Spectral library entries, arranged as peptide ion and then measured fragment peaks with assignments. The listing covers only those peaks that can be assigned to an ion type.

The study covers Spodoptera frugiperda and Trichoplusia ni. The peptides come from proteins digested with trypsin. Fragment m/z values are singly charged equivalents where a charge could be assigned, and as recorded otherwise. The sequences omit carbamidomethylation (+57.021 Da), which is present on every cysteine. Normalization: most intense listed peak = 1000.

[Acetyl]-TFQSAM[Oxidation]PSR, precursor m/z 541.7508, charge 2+
664.31   1000 y6, 120.08   629 Imm-F, 359.20   509 y3, 600.31   507 y6-CH4SO, 276.13   435 internal FQ,
792.36   354 y7, 577.28   312 y5, 273.12   216 b2-H2O, 728.36   153 y7-CH4SO, 175.12   145 y1,
506.23   102 b4, 513.28   99 y5-CH4SO
Conf.: 0.99